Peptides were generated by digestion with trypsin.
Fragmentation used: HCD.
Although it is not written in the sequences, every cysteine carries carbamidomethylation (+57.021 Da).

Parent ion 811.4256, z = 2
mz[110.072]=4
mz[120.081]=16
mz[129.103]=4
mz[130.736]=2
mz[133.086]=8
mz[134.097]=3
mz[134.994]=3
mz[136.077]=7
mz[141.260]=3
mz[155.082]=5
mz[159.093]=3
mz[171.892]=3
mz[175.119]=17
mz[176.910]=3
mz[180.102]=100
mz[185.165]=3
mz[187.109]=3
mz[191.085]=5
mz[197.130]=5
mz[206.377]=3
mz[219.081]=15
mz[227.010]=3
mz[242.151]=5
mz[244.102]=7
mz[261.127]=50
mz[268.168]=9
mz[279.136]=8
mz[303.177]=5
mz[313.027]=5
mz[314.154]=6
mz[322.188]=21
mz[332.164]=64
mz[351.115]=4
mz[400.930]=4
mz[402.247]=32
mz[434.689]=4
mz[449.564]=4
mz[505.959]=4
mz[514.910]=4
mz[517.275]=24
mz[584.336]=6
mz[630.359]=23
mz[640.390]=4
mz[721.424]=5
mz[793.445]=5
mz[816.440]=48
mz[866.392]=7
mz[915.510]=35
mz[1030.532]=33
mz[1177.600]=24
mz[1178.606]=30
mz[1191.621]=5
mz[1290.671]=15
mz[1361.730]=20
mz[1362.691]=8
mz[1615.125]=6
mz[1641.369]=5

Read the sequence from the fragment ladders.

The precursor sits at m/z 811.4256 with charge 2+, so the neutral mass is 1620.837 Da.

y-ion series, C-terminus onward, starting at 19.018 (water plus a proton):
y1 175.119: +156.101 = R
y2 303.177: +128.058 = Q
y3 402.247: +99.070 = V
y4 517.275: +115.028 = D
y5 630.359: +113.084 = L/I
y6 816.440: +186.081 = W
y7 915.510: +99.070 = V
y8 1030.532: +115.022 = D
y9 1177.600: +147.068 = F
y10 1290.671: +113.071 = L/I
Last y ion to MH+: 331.17 = a gap, left open

The b ladder begins at 1.007 (a proton) and is read from the N-terminus:
b2 261.127: +260.120 = a gap that may be L/I + M(+15.99), or P + Y (this step gives no order)
b3 332.164: +71.037 = A

Sequence with mass gaps: <gap 260.120>ALFDVWLDVQR. I and L are not distinguished.

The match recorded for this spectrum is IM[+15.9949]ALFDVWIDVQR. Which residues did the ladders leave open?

260.120 = IM[+15.9949] (calculated 260.119)
The whole peptide comes to 1620.833 Da, against 1620.837 measured.

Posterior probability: 99%
Fragment assignments: imm(F) at 120.08; imm(W) at 159.09; y1 at 175.12; internal-M[+15.9949]A-CO at 191.09; b2-CH4SO at 197.13; internal-M[+15.9949]A at 219.08; b2 at 261.13; b3-CH4SO at 268.17; y2 at 303.18; b3-H2O at 314.15; b3 at 332.16; y3 at 402.25; y4 at 517.28; y5 at 630.36; y6 at 816.44; y7 at 915.51; y8 at 1030.53; y9 at 1177.60; y9 iso1 at 1178.61; y10 at 1290.67; y11 at 1361.73